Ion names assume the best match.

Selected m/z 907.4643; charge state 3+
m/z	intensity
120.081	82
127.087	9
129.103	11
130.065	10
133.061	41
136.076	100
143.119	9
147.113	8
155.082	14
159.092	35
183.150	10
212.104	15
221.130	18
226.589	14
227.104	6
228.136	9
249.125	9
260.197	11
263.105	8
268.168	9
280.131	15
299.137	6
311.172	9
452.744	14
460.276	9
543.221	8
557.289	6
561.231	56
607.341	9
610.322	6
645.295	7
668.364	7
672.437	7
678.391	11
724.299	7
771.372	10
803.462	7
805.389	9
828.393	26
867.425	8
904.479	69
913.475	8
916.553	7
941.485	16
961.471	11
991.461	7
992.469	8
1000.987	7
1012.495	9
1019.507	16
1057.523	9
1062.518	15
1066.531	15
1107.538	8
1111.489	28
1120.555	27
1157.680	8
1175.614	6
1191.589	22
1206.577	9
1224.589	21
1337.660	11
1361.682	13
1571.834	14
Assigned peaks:
147.11,y1+ +K
805.39,y7+
961.47,y9+ +GV
1062.52,y10+ +T
1175.61,y11+ +L
1361.68,y12+ +W
129.10,y1-H2O+
913.48,b9-H2O+
159.09,imm W
Matches:
1) WAM[+15.9949]LATLGALSVEWLTGVTWQDAGK (highly likely)
Residues whose order the peaks leave open: W1-E13, G17-V18, T19-G24

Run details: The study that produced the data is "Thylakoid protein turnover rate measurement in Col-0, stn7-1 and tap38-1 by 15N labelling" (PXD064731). The origin of the sample is Arabidopsis thaliana. Recorded for this sample: strain: Col-0; genotype: wild type; treatment: 15N metabolic labelling. Protease for the digest: trypsin. Instrument: Orbitrap Exploris 240, HCD.